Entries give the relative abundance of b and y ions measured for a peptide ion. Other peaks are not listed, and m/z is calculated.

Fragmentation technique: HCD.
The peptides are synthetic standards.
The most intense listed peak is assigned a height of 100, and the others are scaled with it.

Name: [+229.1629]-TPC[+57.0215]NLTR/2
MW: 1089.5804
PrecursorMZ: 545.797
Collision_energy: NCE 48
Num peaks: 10
175.119 100 y1
276.167 16 y2
331.218 90 b1
389.251 8 y3
503.294 13 y4
588.301 35 b3
663.324 14 y5
702.344 43 b4
760.377 46 y6
815.428 4 b5

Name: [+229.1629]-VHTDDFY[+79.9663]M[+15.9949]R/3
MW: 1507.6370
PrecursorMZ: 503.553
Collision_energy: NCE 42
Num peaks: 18
175.119 21 y1
233.652 42 b2^2+
284.176 13 b3^2+
322.154 4 y2
329.239 100 b1
341.690 26 b4^2+
356.630 1 y4^2+
399.203 37 b5^2+
466.298 46 b2
472.737 3 b6^2+
565.184 5 y3
567.345 2 b3
594.252 1 b7^2+
682.372 4 b4
712.252 3 y4
797.399 6 b5
827.279 2 y5
944.468 1 b6

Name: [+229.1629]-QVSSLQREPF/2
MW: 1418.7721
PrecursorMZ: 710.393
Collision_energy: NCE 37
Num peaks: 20
166.086 16 y1
263.139 82 y2
358.229 100 b1
392.182 3 y3
457.297 45 b2
514.806 87 b7^2+
544.329 35 b3
548.283 16 y4
579.327 63 b8^2+
627.854 16 b9^2+
631.361 81 b4
676.341 11 y5
744.445 66 b5
789.425 10 y6
872.504 47 b6
876.457 19 y7
963.489 65 y8
1028.605 2 b7
1062.558 71 y9
1157.648 3 b8

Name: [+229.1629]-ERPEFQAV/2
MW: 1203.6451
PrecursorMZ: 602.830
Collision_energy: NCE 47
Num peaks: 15
118.086 45 y1
189.123 21 y2
359.213 48 b1
371.208 100 b4^2+
444.742 18 b5^2+
464.250 2 y4
508.772 27 b6^2+
515.314 16 b2
544.290 2 b7^2+
612.367 5 b3
690.346 5 y6
741.409 27 b4
846.447 9 y7
888.478 16 b5
1016.536 4 b6

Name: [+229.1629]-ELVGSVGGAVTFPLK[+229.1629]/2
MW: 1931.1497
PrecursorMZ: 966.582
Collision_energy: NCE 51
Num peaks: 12
359.213 100 b1
376.276 20 y1
472.297 42 b2
489.360 4 y2
571.365 15 b3
586.413 8 y3
628.387 14 b4
715.419 12 b5
814.487 2 b6
871.509 3 b7
928.530 5 b8
999.567 1 b9

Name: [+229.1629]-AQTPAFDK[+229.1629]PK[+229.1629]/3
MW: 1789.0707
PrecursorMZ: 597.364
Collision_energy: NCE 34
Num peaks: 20
301.207 11 b1
376.276 9 y1
415.797 100 y3^2+
429.266 13 b2
473.328 26 y2
530.314 19 b3
546.845 7 y5^2+
582.363 4 y6^2+
630.889 35 y7^2+
659.382 26 b8^2+
681.413 13 y8^2+
698.403 5 b5
707.908 2 b9^2+
745.443 10 y9^2+
830.586 5 y3
845.472 3 b6
945.613 3 y4
960.499 43 b7
1092.682 2 y5
1260.772 6 y7